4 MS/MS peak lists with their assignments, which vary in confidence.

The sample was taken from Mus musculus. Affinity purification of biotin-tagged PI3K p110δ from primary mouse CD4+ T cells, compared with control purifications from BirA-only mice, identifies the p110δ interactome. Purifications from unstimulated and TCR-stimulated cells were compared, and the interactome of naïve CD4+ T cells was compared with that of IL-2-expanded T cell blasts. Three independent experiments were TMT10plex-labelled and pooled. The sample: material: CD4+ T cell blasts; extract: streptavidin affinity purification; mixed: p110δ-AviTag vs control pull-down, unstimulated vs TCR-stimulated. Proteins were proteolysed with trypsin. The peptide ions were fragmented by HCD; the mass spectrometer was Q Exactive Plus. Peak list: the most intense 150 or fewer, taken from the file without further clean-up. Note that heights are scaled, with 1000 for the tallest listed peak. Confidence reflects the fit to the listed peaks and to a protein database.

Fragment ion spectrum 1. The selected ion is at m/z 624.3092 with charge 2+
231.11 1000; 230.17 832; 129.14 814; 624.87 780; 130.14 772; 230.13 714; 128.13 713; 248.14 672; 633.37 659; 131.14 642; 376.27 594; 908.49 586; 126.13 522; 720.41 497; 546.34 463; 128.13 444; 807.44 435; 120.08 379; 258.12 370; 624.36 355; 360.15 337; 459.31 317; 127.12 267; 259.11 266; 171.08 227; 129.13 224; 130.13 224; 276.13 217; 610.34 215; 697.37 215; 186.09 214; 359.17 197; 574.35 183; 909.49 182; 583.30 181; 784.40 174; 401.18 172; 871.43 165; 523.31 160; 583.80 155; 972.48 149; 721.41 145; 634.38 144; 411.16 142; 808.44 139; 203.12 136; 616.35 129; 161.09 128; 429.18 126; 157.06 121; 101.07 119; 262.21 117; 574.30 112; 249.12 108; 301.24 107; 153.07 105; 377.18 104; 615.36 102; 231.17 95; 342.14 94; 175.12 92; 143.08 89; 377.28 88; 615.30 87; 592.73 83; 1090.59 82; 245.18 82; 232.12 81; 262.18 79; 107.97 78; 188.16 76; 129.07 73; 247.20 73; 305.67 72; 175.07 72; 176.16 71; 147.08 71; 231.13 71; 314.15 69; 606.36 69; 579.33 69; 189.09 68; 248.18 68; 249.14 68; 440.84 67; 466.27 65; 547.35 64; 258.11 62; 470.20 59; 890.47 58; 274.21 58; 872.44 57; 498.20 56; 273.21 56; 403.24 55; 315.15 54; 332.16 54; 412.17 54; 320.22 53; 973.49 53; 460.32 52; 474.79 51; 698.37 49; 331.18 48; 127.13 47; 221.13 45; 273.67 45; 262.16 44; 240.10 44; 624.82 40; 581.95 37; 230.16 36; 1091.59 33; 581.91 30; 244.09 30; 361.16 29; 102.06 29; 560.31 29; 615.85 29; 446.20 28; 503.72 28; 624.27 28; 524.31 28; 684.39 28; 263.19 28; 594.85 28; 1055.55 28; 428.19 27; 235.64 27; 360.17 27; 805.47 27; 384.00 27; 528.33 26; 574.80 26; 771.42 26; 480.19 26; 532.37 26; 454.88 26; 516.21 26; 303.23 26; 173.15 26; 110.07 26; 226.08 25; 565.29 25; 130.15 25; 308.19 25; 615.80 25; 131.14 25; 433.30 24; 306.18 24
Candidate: QFTSSSSM[Oxidation]K[TMT6plex] (99%)
Marked peaks:
101.07 → a1
120.08 → imm F
126.13 → reporter
127.12 → reporter
127.13 → reporter
128.13 → reporter
128.13 → reporter
129.13 → reporter
129.14 → reporter
130.13 → reporter
130.14 → reporter
130.15 → reporter
131.14 → reporter
131.14 → reporter
230.17 → intact tag
231.17 → intact tag 13C
248.14 → a2
249.14 → a2 13C
258.12 → b2-H2O
259.11 → b2-NH3
276.13 → b2
359.17 → b3-H2O
360.15 → b3-NH3
360.17 → b3-H2O 13C
361.16 → b3-NH3 13C
376.27 → y1
377.18 → b3
377.28 → y1 13C
446.20 → b4-H2O
459.31 → y2-CH4SO
460.32 → y2-CH4SO 13C
523.31 → y2
524.31 → y2 13C
546.34 → y3-CH4SO
547.35 → y3-CH4SO 13C
610.34 → y3
615.30 → precursor-H2O^2
615.80 → precursor-H2O^2 13C
633.37 → y4-CH4SO
634.38 → y4-CH4SO 13C
697.37 → y4
698.37 → y4 13C
720.41 → y5-CH4SO
721.41 → y5-CH4SO 13C
784.40 → y5
807.44 → y6-CH4SO
808.44 → y6-CH4SO 13C
871.43 → y6
872.44 → y6 13C
908.49 → y7-CH4SO
909.49 → y7-CH4SO 13C
972.48 → y7
973.49 → y7 13C
1055.55 → y8-CH4SO

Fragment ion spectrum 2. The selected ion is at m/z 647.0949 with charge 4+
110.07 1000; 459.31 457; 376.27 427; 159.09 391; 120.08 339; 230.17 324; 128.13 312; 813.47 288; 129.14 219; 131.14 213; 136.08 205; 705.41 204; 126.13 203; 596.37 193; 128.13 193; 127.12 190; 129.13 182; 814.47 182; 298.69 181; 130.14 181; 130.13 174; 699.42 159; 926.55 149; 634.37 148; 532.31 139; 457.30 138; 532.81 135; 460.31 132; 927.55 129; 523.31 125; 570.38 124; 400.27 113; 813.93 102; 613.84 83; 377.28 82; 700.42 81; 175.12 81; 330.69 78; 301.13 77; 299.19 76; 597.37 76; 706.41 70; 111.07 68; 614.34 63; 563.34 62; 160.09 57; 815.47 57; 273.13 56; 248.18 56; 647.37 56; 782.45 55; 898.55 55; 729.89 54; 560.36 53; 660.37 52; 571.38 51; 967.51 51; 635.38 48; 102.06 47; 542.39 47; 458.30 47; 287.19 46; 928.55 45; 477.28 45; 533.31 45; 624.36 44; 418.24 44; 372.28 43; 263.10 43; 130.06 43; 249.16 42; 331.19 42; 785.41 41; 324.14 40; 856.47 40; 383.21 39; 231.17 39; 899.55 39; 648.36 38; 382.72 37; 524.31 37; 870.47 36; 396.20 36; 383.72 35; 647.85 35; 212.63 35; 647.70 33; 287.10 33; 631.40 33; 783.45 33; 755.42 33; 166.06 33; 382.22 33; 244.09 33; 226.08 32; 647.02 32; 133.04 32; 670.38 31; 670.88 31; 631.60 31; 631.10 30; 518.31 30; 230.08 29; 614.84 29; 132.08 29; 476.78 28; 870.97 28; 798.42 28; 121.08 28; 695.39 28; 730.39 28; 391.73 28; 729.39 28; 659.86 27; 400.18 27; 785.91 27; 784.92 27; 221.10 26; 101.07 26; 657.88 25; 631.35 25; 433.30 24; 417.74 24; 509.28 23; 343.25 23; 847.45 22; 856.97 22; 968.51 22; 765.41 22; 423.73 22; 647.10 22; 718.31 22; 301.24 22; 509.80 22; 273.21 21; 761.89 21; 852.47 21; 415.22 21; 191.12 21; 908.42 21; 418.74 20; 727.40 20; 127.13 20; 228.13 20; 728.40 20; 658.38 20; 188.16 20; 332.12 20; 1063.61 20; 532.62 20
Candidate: [TMT6plex]-GIGIENIHYLNDGLWHM[Oxidation]K[TMT6plex] via the M+1 peak (45%); else [TMT6plex]-GIGIENIHYLN[Deamidated]DGLWHM[Oxidation]K[TMT6plex] (30%)
Marked peaks, assuming the first:
102.06 → imm E
110.07 → imm H
111.07 → imm H 13C
126.13 → reporter
127.12 → reporter
127.13 → reporter
128.13 → reporter
128.13 → reporter
129.13 → reporter
129.14 → reporter
130.13 → reporter
130.14 → reporter
131.14 → reporter
136.08 → imm Y
159.09 → imm W
160.09 → imm W 13C
226.08 → int(EN-H2O)
228.13 → int(NI)
230.08 → int(ND)
230.17 → intact tag
231.17 → intact tag 13C
244.09 → int(EN)
273.13 → int(HY-CO)
287.10 → int(NDG)
287.19 → b1
298.69 → y3-CH4SO^2
299.19 → y3-CH4SO^2 13C
301.13 → int(HY)
324.14 → int(WH)
330.69 → y3^2
331.19 → y3^2 13C
372.28 → a2
376.27 → y1
377.28 → y1 13C
391.73 → y4-CH4SO^2
400.18 → int(LNDG)
400.27 → b2
423.73 → y4^2
457.30 → b3
458.30 → b3 13C
459.31 → y2-CH4SO
460.31 → y2-CH4SO 13C
523.31 → y2
524.31 → y2 13C
532.31 → b8^2
532.81 → b8^2 13C
533.31 → b8^2 13C2
542.39 → a4
570.38 → b4
571.38 → b4 13C
596.37 → y3-CH4SO
597.37 → y3-CH4SO 13C
613.84 → b9^2
614.34 → b9^2 13C
614.84 → b9^2 13C2
660.37 → y3
670.38 → b10^2
670.88 → b10^2 13C
699.42 → b5
700.42 → b5 13C
727.40 → b11^2
782.45 → y4-CH4SO
783.45 → y4-CH4SO 13C
784.92 → b12^2
813.47 → b6
814.47 → b6 13C
815.47 → b6 13C2
898.55 → a7
899.55 → a7 13C
926.55 → b7
927.55 → b7 13C
928.55 → b7 13C2
1063.61 → b8

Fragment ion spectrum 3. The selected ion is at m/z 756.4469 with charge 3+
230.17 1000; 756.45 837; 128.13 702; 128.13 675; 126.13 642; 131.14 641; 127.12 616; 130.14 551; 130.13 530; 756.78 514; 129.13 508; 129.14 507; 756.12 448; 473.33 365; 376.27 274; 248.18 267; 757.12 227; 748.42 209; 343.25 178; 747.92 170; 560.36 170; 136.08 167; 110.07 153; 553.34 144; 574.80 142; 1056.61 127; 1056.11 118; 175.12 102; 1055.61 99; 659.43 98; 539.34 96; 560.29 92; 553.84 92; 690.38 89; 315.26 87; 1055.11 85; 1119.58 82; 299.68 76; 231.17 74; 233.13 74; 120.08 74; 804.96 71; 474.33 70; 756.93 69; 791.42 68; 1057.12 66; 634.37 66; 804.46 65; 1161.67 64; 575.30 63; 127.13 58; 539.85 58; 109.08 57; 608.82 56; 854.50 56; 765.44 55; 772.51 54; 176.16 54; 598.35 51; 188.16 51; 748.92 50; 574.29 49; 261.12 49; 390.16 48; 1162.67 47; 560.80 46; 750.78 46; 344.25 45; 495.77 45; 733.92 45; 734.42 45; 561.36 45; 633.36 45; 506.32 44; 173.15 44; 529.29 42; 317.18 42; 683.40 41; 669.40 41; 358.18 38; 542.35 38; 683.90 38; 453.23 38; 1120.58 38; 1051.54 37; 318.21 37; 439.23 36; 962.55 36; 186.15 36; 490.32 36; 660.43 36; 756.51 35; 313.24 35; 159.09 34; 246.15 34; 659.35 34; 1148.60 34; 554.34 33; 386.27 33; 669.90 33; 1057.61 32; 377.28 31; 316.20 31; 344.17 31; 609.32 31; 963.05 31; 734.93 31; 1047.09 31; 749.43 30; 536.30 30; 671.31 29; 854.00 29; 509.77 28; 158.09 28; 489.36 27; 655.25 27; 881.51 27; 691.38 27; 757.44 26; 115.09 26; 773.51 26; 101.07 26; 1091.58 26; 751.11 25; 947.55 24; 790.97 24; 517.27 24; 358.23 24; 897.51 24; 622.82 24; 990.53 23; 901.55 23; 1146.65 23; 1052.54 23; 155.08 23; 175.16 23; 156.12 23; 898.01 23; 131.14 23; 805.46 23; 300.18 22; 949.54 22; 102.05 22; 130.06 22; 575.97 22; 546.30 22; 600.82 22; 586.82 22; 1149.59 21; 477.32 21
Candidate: [TMT6plex]-LYQNK[TMT6plex]PYEIVSPK[TMT6plex] via the M+1 peak (99%)
Marked peaks:
101.07 → imm Q
102.05 → imm E
126.13 → reporter
127.12 → reporter
127.13 → reporter
128.13 → reporter
128.13 → reporter
129.13 → reporter
129.14 → reporter
130.13 → reporter
130.14 → reporter
131.14 → reporter
131.14 → reporter
136.08 → imm Y
230.17 → intact tag
231.17 → intact tag 13C
315.26 → a1
343.25 → b1
376.27 → y1
377.28 → y1 13C
390.16 → int(PYE)
473.33 → y2
474.33 → y2 13C
506.32 → b2
542.35 → y3-H2O
553.34 → b5^2
553.84 → b5^2 13C
554.34 → b5^2 13C2
560.36 → y3
561.36 → y3 13C
634.37 → b3
659.43 → y4
660.43 → y4 13C
683.40 → b7^2
683.90 → b7^2 13C
747.92 → b8^2
748.42 → b4
749.43 → b4 13C
756.12 → precursor^3
756.45 → precursor^3 13C
756.78 → precursor^3 13C2
757.12 → precursor^3 13C3
772.51 → y5
773.51 → y5 13C
804.46 → b9^2
804.96 → b9^2 13C
805.46 → b9^2 13C2
854.00 → b10^2
854.50 → b10^2 13C
897.51 → b11^2
898.01 → b11^2 13C
901.55 → y6
962.55 → y12^2
963.05 → y12^2 13C
1161.67 → y8
1162.67 → y8 13C

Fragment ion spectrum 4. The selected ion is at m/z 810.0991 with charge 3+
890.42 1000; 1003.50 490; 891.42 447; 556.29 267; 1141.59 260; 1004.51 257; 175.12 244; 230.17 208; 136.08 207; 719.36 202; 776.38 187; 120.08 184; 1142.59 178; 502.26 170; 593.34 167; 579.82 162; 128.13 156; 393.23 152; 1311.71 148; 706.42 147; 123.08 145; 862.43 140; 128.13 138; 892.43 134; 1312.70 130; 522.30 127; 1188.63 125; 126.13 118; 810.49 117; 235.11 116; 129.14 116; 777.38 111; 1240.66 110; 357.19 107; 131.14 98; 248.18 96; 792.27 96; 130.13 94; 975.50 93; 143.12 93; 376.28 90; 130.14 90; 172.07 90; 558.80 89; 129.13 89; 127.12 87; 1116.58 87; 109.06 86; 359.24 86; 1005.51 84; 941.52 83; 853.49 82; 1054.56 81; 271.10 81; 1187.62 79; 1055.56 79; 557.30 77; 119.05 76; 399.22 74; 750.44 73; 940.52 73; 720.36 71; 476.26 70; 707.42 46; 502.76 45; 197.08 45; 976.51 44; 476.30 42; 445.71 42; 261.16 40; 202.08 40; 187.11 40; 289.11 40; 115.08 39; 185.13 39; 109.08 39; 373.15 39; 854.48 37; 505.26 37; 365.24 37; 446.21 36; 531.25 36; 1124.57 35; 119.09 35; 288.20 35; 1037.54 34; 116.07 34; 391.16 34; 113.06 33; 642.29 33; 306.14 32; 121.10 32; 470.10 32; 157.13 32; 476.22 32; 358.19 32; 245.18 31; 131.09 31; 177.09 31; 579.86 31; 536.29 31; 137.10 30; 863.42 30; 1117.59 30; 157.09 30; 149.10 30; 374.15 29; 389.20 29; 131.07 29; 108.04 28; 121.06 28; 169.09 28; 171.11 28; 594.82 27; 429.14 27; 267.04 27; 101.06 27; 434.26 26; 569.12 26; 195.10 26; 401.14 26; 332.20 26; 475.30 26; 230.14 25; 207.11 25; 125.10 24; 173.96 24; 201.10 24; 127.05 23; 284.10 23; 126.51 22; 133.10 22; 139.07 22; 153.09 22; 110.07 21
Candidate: [TMT6plex]-YYYGNLIAVSNSFLAYAIR via the M+1 peak (99%)
Marked peaks:
120.08 → imm F
126.13 → reporter
127.12 → reporter
128.13 → reporter
128.13 → reporter
129.13 → reporter
129.14 → reporter
130.13 → reporter
130.14 → reporter
131.14 → reporter
136.08 → imm Y
143.12 → int(AV-CO)
157.13 → int(IA-CO)
171.11 → int(AV)
172.07 → int(GN)
175.12 → y1
185.13 → int(IA)
187.11 → int(VS)
202.08 → int(SN)
207.11 → int(SF-CO)
230.17 → intact tag
235.11 → int(SF)
261.16 → int(FL)
271.10 → int(SNS-H2O)
288.20 → y2
289.11 → int(SNS)
306.14 → int(AYA)
332.20 → int(FLA)
359.24 → y3
365.24 → a1
393.23 → b1
522.30 → y4
556.29 → b2
557.30 → b2 13C
593.34 → y5
706.42 → y6
707.42 → y6 13C
719.36 → b3
720.36 → b3 13C
776.38 → b4
777.38 → b4 13C
853.49 → y7
854.48 → y7 13C
862.43 → a5
863.42 → a5 13C
890.42 → b5
891.42 → b5 13C
892.43 → b5 13C2
940.52 → y8
941.52 → y8 13C
975.50 → a6
976.51 → a6 13C
1003.50 → b6
1004.51 → b6 13C
1005.51 → b6 13C2
1037.54 → y9-NH3
1054.56 → y9
1055.56 → y9 13C
1116.58 → b7
1117.59 → b7 13C
1124.57 → y10-NH3
1141.59 → y10
1142.59 → y10 13C
1187.62 → b8
1188.63 → b8 13C
1240.66 → y11
1311.71 → y12